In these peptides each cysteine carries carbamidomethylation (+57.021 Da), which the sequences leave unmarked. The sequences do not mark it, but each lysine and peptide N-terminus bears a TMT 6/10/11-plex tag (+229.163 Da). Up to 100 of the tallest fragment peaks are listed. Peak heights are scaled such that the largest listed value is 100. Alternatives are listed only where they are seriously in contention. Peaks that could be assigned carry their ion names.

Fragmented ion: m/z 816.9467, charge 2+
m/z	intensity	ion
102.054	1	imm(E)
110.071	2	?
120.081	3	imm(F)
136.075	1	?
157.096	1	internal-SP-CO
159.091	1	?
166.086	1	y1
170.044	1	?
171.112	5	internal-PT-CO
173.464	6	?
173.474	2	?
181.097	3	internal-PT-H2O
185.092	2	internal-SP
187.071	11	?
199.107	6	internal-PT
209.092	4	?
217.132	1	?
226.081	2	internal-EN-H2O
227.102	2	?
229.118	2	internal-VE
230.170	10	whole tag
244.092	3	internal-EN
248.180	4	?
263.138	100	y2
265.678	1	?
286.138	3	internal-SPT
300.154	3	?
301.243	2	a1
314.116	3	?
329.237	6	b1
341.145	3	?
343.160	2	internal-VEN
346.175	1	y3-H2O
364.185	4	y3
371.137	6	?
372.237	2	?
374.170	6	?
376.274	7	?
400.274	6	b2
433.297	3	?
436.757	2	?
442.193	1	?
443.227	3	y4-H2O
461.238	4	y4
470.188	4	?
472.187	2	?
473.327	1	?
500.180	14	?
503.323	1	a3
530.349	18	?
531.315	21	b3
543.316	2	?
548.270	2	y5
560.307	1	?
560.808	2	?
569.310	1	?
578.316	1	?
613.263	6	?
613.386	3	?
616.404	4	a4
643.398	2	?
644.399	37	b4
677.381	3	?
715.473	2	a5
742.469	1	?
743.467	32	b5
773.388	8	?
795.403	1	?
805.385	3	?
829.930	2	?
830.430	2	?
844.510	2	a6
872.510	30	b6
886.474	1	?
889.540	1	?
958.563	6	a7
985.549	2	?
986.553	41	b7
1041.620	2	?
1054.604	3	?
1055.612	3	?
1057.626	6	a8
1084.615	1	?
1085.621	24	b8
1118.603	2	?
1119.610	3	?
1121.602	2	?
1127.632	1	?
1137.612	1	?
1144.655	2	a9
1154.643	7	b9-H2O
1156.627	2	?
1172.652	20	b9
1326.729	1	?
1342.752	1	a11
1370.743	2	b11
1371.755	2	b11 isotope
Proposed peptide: VAMIVENVSPTPF (0.99)
PTMs: only the fixed ones | Chemical formula: C72[13C]4H122N15[15N]O21S | Bond coverage: 12 of 12 | Protein: Meiotically up-regulated protein Msb1/Mug8 domain-containing protein (CTHT_0057410, G0SCJ0) | Taxon: Chaetomium thermophilum | Stretches of unproven order: none

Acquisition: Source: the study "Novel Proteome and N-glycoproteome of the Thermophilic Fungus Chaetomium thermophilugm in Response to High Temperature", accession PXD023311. Organism: Thermochaetoides thermophila. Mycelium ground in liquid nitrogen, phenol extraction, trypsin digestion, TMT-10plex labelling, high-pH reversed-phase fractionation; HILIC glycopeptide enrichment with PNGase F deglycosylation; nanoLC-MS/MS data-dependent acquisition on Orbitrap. The sample: strain: CGMCC 3.17990; material: mycelium; medium: CCM medium; time: 3 days growth; temperature: 30, 50 and 55 °C mixed in one TMT set; fraction: 11. The digesting enzyme was trypsin. The mass spectrometer used was Q Exactive Plus, with HCD as the fragmentation method.